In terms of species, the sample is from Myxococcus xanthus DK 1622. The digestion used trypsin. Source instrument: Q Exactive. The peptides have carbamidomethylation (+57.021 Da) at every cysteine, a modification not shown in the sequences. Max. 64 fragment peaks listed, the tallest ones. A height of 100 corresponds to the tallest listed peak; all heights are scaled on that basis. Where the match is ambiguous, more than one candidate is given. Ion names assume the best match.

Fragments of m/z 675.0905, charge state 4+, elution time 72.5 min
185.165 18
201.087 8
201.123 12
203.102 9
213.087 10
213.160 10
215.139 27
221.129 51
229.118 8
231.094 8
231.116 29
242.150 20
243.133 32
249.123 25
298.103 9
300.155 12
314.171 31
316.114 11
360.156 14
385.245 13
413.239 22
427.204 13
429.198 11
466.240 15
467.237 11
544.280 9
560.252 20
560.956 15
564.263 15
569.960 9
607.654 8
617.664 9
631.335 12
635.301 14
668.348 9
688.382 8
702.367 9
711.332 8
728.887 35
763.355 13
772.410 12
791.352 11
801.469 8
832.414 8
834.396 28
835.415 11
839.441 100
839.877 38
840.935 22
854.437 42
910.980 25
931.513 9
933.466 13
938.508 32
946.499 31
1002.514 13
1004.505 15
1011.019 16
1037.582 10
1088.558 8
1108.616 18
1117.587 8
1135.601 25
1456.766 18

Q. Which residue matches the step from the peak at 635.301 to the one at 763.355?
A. Observed 128.054, residue mass 128.059, matched to glutamine (Q).

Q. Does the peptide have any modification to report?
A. No.

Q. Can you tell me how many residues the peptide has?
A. 25 residues long.

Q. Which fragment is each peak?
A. internal-EA (201.087); internal-DL-CO (201.123); a2 (221.129); internal-DL (229.118); b2-H2O (231.116); internal-ALG (242.150); b2 (249.123); internal-EAD-H2O (298.103); internal-ADL (300.155); internal-EAD (316.114); b3-H2O (360.156); y3 (427.204); internal-EADL (429.198); y8²⁺ (467.237); y4 (564.263); y16³⁺ (569.960); y17³⁺ (607.654); y18³⁺ (631.335); y5 (635.301); y13²⁺ (728.887); y6 (763.355); y7 (834.396); y16²⁺ (854.437); y17²⁺ (910.980); y8 (933.466); y18²⁺ (946.499); y19-NH3²⁺ (1002.514); y9 (1004.505); y19²⁺ (1011.019); y10 (1117.587); y13 (1456.766)

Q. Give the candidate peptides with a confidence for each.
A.
* FTEADLEALGGHPELLAVAQAHHDR | 99%
Looks chimeric with: LEAVVPYLGYAR [z=2] - b2 (243.133); b3 (314.171); b4 (413.239); y4 (466.240); y7 (839.441); y8 (938.508); y9 (1037.582); y10 (1108.616)